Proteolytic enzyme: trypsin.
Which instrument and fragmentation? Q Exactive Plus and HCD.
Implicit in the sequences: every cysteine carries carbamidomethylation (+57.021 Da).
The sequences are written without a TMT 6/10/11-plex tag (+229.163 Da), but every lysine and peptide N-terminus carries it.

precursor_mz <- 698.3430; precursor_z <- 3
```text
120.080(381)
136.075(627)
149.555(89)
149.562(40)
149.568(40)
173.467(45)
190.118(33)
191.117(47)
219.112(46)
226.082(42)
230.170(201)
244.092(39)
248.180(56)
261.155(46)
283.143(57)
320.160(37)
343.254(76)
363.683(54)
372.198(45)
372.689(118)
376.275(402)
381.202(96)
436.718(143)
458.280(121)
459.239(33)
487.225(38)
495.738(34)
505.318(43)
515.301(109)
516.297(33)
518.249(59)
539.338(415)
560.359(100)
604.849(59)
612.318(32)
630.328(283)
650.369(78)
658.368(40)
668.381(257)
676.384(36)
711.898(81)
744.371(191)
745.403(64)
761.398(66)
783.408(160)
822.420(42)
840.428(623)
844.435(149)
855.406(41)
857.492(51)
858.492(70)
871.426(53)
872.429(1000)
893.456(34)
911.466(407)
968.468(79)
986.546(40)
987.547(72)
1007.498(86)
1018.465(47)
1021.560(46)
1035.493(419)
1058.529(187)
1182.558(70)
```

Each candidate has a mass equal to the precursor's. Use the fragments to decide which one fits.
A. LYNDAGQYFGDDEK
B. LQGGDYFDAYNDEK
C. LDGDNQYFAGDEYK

Final answer: C, LDGDNQYFAGDEYK. Matched b and y ions by option: 3 for A, 3 for B and 15 for C.

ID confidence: very strong, 99%
Ions assigned: 120.080: immonium F, 136.075: immonium Y, 191.117: int(FA-28), 219.112: int(FA), 230.170: tag ion, 244.092: int(AGD), 343.254: b1, 376.275: y1, 458.280: b2, 515.301: b3, 539.338: y2, 612.318: b4-18, 630.328: b4, 650.369: y3-18, 668.381: y3, 744.371: b5, 783.408: y4, 822.420: y5-18, 840.428: y5, 844.435: a6, 855.406: b6-17, 872.429: b6, 893.456: y6-18, 911.466: y6, 1007.498: a7, 1018.465: b7-17, 1035.493: b7, 1058.529: y7, 1182.558: b8